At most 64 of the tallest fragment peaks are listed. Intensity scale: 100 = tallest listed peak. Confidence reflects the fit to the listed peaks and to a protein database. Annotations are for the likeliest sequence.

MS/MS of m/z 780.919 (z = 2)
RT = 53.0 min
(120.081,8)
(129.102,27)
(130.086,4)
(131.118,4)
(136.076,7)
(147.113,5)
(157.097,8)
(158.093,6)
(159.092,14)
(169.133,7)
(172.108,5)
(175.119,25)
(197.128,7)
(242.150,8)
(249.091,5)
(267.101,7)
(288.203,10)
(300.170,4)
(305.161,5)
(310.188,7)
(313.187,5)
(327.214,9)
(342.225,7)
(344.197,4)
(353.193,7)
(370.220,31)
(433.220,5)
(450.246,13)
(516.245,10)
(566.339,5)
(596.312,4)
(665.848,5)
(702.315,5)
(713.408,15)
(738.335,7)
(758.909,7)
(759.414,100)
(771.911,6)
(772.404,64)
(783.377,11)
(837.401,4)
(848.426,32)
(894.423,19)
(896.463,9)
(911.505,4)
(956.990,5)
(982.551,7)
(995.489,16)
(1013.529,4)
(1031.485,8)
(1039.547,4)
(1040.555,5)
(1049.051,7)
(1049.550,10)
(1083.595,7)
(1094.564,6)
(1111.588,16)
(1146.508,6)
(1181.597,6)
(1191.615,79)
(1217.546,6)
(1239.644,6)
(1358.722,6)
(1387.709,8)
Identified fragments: [(120.081, "imm(F)"), (129.102, "a1"), (157.097, "b1"), (158.093, "y1-NH3"), (169.133, "internal PV-CO"), (175.119, "y1"), (197.128, "internal PV"), (305.161, "y2-NH3"), (342.225, "a3"), (344.197, "internal PVF"), (353.193, "b3-NH3"), (370.220, "b3"), (433.220, "y3-NH3"), (450.246, "y3"), (566.339, "b5"), (596.312, "y10 2+"), (665.848, "y11-NH3 2+"), (713.408, "b6"), (771.911, "parent-H2O 2+"), (772.404, "parent-NH3 2+"), (848.426, "y7"), (911.505, "b8"), (982.551, "b9"), (995.489, "y8"), (1083.595, "a10"), (1094.564, "y9"), (1111.588, "b10"), (1191.615, "y10"), (1239.644, "b11"), (1387.709, "y12-NH3")]
Likeliest peptide: (+43.01)-LGRPVFPTAEQFR [99%]
Formula: C71H109N21O19; Monoisotopic mass: 1559.8209 Da; Bond coverage: 10 of 12; From protein: Alpha-L-iduronidase (IDUA, P35475); Taxon: Homo sapiens; Residues whose order the peaks leave open: G2-R3, P7-T8

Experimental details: The sample was obtained from Homo sapiens. Sample details: clinical group: histologically normal; time: adult; material: natural killer cells; extract: basic reversed-phase peptide fractionation; method: basic reversed-phase fractionation, LTQ Orbitrap Elite; fraction: 21. Enzyme used for proteolysis: trypsin. The data were collected using HCD fragmentation.